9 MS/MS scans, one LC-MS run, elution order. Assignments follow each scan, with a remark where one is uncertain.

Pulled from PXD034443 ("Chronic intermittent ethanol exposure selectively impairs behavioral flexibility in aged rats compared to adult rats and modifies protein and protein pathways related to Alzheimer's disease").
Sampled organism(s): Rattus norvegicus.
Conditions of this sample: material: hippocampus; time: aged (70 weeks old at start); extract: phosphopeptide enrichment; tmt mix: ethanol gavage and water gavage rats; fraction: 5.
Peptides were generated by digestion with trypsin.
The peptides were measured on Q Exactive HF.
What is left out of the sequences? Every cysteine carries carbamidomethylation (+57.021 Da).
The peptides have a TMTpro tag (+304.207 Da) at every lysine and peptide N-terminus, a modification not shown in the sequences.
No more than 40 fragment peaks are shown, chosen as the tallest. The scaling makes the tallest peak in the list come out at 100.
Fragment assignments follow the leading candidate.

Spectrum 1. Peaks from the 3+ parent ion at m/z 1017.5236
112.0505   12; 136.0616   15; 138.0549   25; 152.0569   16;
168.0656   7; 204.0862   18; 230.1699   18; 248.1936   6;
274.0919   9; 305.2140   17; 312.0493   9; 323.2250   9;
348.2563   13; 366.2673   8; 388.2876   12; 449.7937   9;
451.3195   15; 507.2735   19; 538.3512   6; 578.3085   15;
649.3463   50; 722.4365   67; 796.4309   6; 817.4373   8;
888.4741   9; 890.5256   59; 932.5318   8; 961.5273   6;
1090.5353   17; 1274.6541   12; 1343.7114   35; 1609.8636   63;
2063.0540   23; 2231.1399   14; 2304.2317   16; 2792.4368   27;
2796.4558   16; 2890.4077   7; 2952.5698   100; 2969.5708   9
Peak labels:
- 451.3195: y_1+ +K
- 538.3512: y_2+ +S
- 722.4365: y_4+ +PS
- 890.5256: y_6+ +PA
- 507.2735: b_2+ +SD
- 578.3085: b_3+ +A
- 649.3463: b_4+ +A
- 817.4373: b_6+ +PA
- 888.4741: b_7+ +A
- 1090.5353: b_9+ +SD
- 1609.8636: b_11+ +SK
- 1343.7114: y_11-H3PO4+
- 2304.2317: y_18-H3PO4+
- 796.4309: b_11-H2O++
- 2063.0540: b_16-H3PO4+
- 2231.1399: b_18-H3PO4+
- 305.2140: tag ion
Best candidate: SDAAPAASDSKPSS[+79.9663]AEPAPSSK, 50%; else SDAAPAASDSKPS[+79.9663]SAEPAPSSK, 45%; else SDAAPAASDS[+79.9663]KPSSAEPAPSSK, 5%

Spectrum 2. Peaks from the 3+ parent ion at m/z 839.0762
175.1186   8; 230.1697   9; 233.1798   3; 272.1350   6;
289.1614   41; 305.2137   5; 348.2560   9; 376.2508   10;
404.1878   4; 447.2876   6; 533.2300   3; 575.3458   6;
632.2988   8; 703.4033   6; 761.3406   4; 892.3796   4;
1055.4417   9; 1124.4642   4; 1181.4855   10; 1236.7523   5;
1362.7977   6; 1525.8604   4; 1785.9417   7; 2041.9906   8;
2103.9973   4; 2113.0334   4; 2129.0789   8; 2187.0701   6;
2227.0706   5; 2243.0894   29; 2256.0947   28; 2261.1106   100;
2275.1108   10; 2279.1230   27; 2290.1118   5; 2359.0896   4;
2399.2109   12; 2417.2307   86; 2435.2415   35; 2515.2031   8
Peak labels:
- 175.1186: y_1+ +R
- 289.1614: y_2+ +N
- 404.1878: y_3+ +D
- 533.2300: y_4+ +E
- 632.2988: y_5+ +V
- 761.3406: y_6+ +E
- 892.3796: y_7+ +M
- 1055.4417: y_8+ +Y
- 376.2508: b_1+ +A
- 447.2876: b_2+ +A
- 575.3458: b_3+ +Q
- 703.4033: b_4+ +Q
- 1236.7523: b_6+ +TK
- 2227.0706: b_14+
- 272.1350: y_2-NH3+
- 1124.4642: y_9-H3PO4+
- 1181.4855: y_10-H3PO4+
- 2041.9906: y_15-H3PO4+
- 1362.7977: b_8-H3PO4+
- 1525.8604: b_9-H3PO4+
- 1785.9417: b_11-H3PO4+
- 2129.0789: b_14-H3PO4+
- 348.2560: a_1+
- 2515.2031: parent+
- 305.2137: tag ion
Best candidate: AAQQTKGS[+79.9663]YMEVEDNR, 98%
Mods: phosphorylation on S8; Order not shown by the fragments: T5-K6, G7-S8

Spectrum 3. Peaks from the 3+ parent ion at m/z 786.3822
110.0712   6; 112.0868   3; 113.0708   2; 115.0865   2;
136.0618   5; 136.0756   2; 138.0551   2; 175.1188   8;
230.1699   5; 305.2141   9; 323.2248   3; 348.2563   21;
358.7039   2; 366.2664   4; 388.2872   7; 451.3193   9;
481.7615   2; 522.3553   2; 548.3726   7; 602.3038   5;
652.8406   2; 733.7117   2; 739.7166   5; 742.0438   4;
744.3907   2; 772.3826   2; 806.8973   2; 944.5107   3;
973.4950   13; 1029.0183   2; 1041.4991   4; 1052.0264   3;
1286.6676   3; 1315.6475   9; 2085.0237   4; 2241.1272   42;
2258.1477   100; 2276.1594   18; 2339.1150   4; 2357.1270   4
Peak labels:
- 175.1188: y_1+ +R
- 602.3038: y_5+
- 973.4950: y_8+ +SQR
- 1315.6475: y_11+ +NLD
- 772.3826: y_13++ +LD
- 806.8973: y_14-H3PO4++
- 358.7039: b_4-H3PO4++
- 944.5107: b_6-H3PO4+
- 1286.6676: b_9-H3PO4+
- 2085.0237: b_16-H3PO4+
- 2357.1270: parent+
- 112.0868: Imm-R-NH3
- 305.2141: tag ion
Best candidate: RGES[+79.9663]LDNLDSQRPGSWR, 90%
Mods: phosphorylation on S4; Order not shown by the fragments: R1-S4, L5-D6, N7-D9, S10-R12, P13-W16

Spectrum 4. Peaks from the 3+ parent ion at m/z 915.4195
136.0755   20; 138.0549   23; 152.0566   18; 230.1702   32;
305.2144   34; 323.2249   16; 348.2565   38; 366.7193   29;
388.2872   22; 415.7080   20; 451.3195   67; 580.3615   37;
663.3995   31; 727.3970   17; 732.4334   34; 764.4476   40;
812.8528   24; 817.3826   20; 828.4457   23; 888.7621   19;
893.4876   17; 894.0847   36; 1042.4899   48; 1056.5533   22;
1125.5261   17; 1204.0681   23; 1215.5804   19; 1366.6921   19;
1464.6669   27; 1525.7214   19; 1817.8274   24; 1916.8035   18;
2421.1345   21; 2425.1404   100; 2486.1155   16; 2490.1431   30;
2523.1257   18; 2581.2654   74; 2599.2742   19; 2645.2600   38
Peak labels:
- 451.3195: y_1+ +K
- 580.3615: y_2+ +E
- 727.3970: y_3+ +M[+15.9949]
- 828.4457: y_4+ +T
- 415.7080: b_4++
- 1042.4899: b_6+ +PD
- 1464.6669: b_10+
- 812.8528: b_11++ +C
- 1916.8035: b_13+ +YE
- 663.3995: y_3-CH4SO+
- 764.4476: y_4-CH4SO+
- 893.4876: y_5-CH4SO+
- 1056.5533: y_6-CH4SO+
- 732.4334: b_4-H3PO4+
- 366.7193: b_4-H3PO4++
- 1125.5261: b_7-H2O+
- 1366.6921: b_10-H3PO4+
- 894.0847: parent-CH4SO+++
- 136.0755: Imm-Y
- 305.2144: tag ion
Best candidate: TTRS[+79.9663]PDTSAYCYETM[+15.9949]EK, 95%
Mods: phosphorylation on S4 and oxidation on M15; Order not shown by the fragments: T1-S4, P5-D6, T7-Y10, Y12-E13

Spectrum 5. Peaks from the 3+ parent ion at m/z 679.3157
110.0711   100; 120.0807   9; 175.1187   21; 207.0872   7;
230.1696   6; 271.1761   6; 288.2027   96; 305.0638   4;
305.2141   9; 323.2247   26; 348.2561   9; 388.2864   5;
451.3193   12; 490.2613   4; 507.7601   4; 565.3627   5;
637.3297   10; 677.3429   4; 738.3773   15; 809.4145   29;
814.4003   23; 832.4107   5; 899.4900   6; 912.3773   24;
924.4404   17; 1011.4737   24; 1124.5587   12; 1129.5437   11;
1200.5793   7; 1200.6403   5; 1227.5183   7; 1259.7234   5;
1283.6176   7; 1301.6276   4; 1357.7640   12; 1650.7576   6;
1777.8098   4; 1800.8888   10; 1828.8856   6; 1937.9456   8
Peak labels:
- 175.1187: y_1+ +R
- 288.2027: y_2+ +I
- 490.2613: y_4+ +SD
- 637.3297: y_5+ +F
- 738.3773: y_6+ +T
- 809.4145: y_7+ +A
- 924.4404: y_8+ +D
- 1011.4737: y_9+ +S
- 1124.5587: y_10+ +L
- 912.3773: b_5+
- 1227.5183: b_8+ +LSD
- 271.1761: y_2-NH3+
- 814.4003: b_5-H3PO4+
- 507.7601: b_7-H3PO4++
- 1129.5437: b_8-H3PO4+
- 1200.5793: b_9-H3PO4+
- 1301.6276: b_10-H3PO4+
- 1650.7576: b_13-H3PO4+
- 110.0711: Imm-H
- 120.0807: Imm-F
- 305.2141: tag ion
Best candidate: HS[+79.9663]TSDLSDATFSDIR, 55%; else HST[+79.9663]SDLSDATFSDIR, 25%; else HSTS[+79.9663]DLSDATFSDIR, 15%

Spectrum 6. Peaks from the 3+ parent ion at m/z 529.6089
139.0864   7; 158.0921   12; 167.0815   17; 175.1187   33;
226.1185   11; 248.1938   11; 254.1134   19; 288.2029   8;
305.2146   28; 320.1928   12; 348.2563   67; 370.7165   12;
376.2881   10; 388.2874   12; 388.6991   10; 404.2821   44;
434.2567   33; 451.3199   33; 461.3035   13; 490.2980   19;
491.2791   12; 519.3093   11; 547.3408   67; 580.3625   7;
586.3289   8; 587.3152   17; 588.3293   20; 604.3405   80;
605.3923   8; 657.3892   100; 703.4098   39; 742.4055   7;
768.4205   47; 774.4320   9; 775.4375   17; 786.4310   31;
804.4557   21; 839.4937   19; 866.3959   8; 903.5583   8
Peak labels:
- 175.1187: y_1+ +R
- 288.2029: y_2+ +L
- 490.2980: y_4+ +TT
- 604.3405: y_5+ +N
- 703.4098: y_6+ +V
- 804.4557: y_7+ +T
- 404.2821: b_1+ +V
- 519.3093: b_2+ +D
- 158.0921: y_1-NH3+
- 586.3289: y_5-H2O+
- 587.3152: y_5-NH3+
- 588.3293: b_3-H3PO4+
- 786.4310: b_5-H3PO4+
- 866.3959: b_5-H2O+
- 376.2881: a_1+
- 305.2146: tag ion
Best candidate: VDS[+79.9663]PTVNTTLR, 99%
Mods: phosphorylation on S3; Order not shown by the fragments: S3-P4

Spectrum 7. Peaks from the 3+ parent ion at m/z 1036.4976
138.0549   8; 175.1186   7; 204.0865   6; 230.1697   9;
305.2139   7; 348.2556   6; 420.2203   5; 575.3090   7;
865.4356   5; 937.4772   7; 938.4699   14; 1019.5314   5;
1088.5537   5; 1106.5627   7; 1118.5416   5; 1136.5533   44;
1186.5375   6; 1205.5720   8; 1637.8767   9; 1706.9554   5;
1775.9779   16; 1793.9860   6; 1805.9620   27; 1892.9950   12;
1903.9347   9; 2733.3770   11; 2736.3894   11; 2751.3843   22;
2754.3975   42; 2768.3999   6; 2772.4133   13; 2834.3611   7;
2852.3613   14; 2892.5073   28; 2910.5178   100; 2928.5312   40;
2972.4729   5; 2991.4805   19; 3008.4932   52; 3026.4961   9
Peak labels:
- 175.1186: y_1+ +R
- 420.2203: y_4+ +ASS
- 865.4356: y_9+
- 1136.5533: y_12+ +PSS
- 1903.9347: y_16+
- 1118.5416: y_12-H2O+
- 1205.5720: y_13-H3PO4+
- 1637.8767: y_14-H3PO4+
- 1805.9620: y_16-H3PO4+
- 1892.9950: y_17-H3PO4+
- 575.3090: b_3-H3PO4+
- 1019.5314: b_7-H3PO4+
- 1106.5627: b_8-H3PO4+
- 1186.5375: b_8-H2O+
- 1706.9554: b_11-H3PO4+
- 937.4772: b_12-H3PO4++
- 305.2139: tag ion
Best candidate: S[+79.9663]NSTETLSPAKS[+79.9663]PSSSTGSIASSR, 60%; else SNS[+79.9663]TETLSPAKS[+79.9663]PSSSTGSIASSR, 20%; else SNST[+79.9663]ETLSPAKS[+79.9663]PSSSTGSIASSR, 5%

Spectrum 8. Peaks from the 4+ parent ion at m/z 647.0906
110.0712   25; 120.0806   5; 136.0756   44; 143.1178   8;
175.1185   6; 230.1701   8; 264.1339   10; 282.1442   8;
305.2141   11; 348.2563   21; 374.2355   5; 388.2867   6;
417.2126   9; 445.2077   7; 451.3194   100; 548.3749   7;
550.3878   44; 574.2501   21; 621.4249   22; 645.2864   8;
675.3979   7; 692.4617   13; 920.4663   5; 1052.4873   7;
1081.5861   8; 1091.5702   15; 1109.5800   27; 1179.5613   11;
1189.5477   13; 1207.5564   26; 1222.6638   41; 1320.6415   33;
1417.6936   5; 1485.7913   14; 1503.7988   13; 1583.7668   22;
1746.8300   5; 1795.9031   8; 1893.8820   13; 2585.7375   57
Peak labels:
- 451.3194: y_1+ +K
- 550.3878: y_2+ +V
- 621.4249: y_3+ +A
- 692.4617: y_4+ +A
- 1207.5564: b_7+
- 1320.6415: b_8+ +L
- 1417.6936: b_9+ +P
- 1893.8820: b_13+
- 1052.4873: b_6-H2O+
- 1109.5800: b_7-H3PO4+
- 1189.5477: b_7-H2O+
- 1222.6638: b_8-H3PO4+
- 1503.7988: b_11-H3PO4+
- 1583.7668: b_11-H2O+
- 1746.8300: b_12-H2O+
- 1795.9031: b_13-H3PO4+
- 1179.5613: a_7+
- 264.1339: internal-PPS-H2O
- 282.1442: internal-PPS
- 445.2077: internal-PPSY
- 574.2501: internal-PPSYE
- 645.2864: internal-PPSYEA
- 110.0712: Imm-H
- 120.0806: Imm-F
- 136.0756: Imm-Y
- 305.2141: tag ion
Best candidate: S[+79.9663]FHNLSHLPPSYEAAVK, 98%
Mods: phosphorylation on S1; Order not shown by the fragments: S1-H7, P10-E13

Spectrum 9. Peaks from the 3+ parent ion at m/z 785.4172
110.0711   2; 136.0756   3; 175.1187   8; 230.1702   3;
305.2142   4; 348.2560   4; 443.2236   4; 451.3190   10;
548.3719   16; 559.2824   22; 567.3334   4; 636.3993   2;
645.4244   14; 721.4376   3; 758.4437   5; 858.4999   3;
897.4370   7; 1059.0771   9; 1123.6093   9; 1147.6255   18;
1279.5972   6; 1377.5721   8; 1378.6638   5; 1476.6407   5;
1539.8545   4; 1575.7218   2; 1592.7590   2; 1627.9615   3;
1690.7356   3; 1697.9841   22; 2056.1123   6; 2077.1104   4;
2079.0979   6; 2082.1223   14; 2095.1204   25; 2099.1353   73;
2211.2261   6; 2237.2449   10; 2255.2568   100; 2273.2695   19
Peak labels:
- 175.1187: y_1+ +R
- 559.2824: y_5+
- 567.3334: b_8++
- 758.4437: b_12++
- 1123.6093: y_11-H3PO4+
- 1697.9841: b_14-H3PO4+
- 2082.1223: b_18-H3PO4+
- 305.2142: tag ion
Best candidate: GNSTLTVRPTLALS[+79.9663]PGTER, 60%